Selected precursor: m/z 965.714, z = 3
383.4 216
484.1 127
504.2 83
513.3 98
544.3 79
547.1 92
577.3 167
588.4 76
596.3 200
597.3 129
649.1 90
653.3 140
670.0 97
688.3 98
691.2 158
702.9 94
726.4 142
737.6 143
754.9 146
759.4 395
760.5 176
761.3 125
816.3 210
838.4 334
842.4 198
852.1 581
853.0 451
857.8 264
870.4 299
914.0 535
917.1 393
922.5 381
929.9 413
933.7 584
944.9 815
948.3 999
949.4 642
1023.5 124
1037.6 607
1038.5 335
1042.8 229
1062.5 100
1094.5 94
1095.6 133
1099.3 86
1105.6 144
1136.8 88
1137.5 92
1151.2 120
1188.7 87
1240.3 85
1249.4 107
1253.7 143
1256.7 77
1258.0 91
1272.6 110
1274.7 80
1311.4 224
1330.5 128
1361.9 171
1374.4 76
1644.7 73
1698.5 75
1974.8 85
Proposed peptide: M[Oxidation]KDE[Carbamidomethyl]EYDDDDDNSNVDYYNVAHR
Confidence: long shot
Also possible: M[Oxidation]KDEE[Carbamidomethyl]YDDDDDNSNVDYYNVAHR [long shot]; M[Oxidation]KD[Carbamidomethyl]EEYDDDDDNSNVDYYNVAHR [long shot]; M[Oxidation]K[Carbamidomethyl]DEEYDDDDDNSNVDYYNVAHR [long shot]
Fragment matches, assuming the first:
mz,ion
383.4,y3
596.3,y5
759.4,y6
922.5,y7
1037.6,y8
726.4,y12 2+
1095.6,y18 2+
1374.4,y22 2+
917.1,y22 3+
577.3,b4
1099.3,b8
929.9,b15 2+
688.3,b5-H2O
760.5,y6 isotope
1038.5,y8 isotope

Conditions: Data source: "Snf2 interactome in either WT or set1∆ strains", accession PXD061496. The biological source of the sample is Saccharomyces cerevisiae. Recorded for this sample: material: Snf2-GFP affinity purification; extract: GFP nanobody pull-down, in-gel trypsin digest. enzyme=trypsin. Recorded on Orbitrap Fusion. Fragment tolerance: 0.5 m/z.